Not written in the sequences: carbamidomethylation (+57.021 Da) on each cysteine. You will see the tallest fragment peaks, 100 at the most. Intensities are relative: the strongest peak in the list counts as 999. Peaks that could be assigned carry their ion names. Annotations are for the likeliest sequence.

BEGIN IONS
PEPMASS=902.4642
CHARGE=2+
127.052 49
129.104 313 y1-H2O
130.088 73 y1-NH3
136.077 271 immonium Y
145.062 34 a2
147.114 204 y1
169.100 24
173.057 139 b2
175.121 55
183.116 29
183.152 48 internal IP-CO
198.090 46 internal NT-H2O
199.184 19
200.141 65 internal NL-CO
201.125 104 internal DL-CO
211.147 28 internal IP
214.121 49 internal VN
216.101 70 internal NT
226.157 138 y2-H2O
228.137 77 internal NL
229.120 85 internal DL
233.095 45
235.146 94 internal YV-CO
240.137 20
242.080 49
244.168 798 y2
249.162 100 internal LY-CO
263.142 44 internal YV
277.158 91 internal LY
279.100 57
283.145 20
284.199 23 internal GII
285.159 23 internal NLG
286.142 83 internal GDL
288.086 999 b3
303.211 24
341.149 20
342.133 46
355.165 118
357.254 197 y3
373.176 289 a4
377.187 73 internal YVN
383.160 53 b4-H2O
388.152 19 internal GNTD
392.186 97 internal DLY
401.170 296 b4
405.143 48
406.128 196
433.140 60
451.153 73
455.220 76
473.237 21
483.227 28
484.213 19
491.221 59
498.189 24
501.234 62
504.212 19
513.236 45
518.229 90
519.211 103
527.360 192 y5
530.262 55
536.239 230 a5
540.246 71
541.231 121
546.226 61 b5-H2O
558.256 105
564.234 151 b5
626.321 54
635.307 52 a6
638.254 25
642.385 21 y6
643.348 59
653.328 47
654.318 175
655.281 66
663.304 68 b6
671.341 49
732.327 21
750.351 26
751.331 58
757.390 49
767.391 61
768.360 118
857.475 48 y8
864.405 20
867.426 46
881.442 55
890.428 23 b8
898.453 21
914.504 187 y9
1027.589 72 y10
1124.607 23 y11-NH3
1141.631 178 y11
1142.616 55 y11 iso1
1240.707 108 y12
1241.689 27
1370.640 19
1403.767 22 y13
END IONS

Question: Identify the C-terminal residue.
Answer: That is lysine (K).

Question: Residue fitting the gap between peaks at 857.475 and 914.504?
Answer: Peak-to-peak difference 57.029; matches glycine (G), residue mass 57.021.

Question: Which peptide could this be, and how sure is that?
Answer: {"N[+0.9840]GDLYVNLGNTDGIIPK": "99%"}

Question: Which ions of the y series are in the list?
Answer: y1, y2, y3, y5, y6, y8, y9, y10, y11, y12 and y13.